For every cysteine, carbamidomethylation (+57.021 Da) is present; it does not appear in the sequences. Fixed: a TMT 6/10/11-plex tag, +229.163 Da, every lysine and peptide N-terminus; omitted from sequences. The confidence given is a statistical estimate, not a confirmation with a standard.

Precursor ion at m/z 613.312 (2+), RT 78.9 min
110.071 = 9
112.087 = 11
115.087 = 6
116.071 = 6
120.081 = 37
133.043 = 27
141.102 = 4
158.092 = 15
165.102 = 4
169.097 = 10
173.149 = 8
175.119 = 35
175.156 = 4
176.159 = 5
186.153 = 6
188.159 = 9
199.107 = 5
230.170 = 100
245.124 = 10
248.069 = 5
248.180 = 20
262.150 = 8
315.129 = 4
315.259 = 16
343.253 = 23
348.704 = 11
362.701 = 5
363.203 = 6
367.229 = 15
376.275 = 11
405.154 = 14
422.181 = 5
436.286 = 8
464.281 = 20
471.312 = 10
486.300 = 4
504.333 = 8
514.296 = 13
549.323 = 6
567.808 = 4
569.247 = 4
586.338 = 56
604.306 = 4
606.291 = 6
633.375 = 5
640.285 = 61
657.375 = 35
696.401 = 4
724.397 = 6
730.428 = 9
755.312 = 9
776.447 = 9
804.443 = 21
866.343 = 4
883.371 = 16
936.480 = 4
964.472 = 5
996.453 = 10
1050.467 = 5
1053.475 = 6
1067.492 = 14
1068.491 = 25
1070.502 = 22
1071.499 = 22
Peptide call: LQDAFCSR (prob. 0.99)
Modifications: only the fixed ones
Elemental formula: C49[13C]4H85N14[15N]O16S
Source protein: Tether containing UBX domain for GLUT4 (Aspscr1, Q8VBT9)
Position in protein: 104-111
Species: Mus musculus
Precursor neutral mass: 1224.609 Da
Peak labels:
mz,ion
175.12,y(1)
262.15,y(2)
422.18,y(3)
569.25,y(4)
640.29,y(5)
755.31,y(6)
883.37,y(7)
343.25,b(1)
471.31,b(2)
586.34,b(3)
657.38,b(4)
804.44,b(5)
964.47,b(6)
158.09,y(1)-NH3
245.12,y(2)-NH3
405.15,y(3)-NH3
866.34,y(7)-NH3
315.26,a(1)
776.45,a(5)
936.48,a(6)
604.31,parent-H2O²⁺
248.07,int(CS)
315.13,int(QDA)
112.09,Imm-R-NH3
120.08,Imm-F
133.04,Imm-C(cam)
230.17,intact tag

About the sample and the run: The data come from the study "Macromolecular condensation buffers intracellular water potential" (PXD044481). The biological source of the sample is Mus musculus. Conditions of this sample: material: primary lung fibroblasts; tmt channels: control, hypoosmotic, hyperosmotic, low temperature, high temperature (duplicates) mixed in one run. Digestion was done with trypsin. Peptides were fragmented with HCD and the spectra were recorded on Q Exactive.